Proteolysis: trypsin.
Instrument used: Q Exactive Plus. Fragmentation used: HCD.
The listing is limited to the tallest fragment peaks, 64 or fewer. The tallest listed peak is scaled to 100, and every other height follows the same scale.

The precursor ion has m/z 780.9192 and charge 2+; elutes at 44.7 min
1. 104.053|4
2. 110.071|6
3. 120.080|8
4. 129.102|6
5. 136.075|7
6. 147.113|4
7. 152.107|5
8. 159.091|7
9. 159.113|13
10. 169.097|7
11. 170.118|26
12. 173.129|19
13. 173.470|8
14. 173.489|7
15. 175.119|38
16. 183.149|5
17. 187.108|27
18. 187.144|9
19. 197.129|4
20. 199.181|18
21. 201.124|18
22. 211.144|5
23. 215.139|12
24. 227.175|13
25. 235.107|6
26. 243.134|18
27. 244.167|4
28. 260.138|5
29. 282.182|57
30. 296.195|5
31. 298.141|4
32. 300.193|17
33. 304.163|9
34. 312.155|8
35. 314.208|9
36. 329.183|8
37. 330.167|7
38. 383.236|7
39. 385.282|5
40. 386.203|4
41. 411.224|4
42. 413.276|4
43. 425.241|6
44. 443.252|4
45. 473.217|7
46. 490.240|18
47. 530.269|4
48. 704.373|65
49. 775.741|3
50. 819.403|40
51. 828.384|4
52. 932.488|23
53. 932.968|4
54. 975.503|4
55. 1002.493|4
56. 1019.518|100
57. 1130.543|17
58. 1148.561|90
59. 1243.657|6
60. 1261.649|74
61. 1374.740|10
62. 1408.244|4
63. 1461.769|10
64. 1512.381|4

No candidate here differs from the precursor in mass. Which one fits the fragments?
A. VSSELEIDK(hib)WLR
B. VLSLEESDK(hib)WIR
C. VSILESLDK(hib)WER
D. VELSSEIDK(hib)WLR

C

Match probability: 0.90
Marked peaks: {"y7": 1019.518, "y8": 1148.561, "y9": 1261.649, "y4": 704.373, "b3-H2O": 282.182, "y5": 819.403, "y1": 175.119, "b2": 187.108, "y6": 932.488, "int SI-CO": 173.129, "int LE": 243.134, "y3": 490.240, "int IL-CO": 199.181, "int SI": 201.124, "y8-H2O": 1130.543, "b3": 300.193, "int IL": 227.175, "a2": 159.113, "int LE-CO": 215.139, "y11": 1461.769, "y10": 1374.740, "y2": 304.163, "int SIL": 314.208, "int DK(hib)": 330.167, "y3-NH3": 473.217, "imm(W)": 159.091, "b2-H2O": 169.097, "a4": 385.282, "int LDK(hib)": 443.252, "y7-NH3": 1002.493, "b4": 413.276}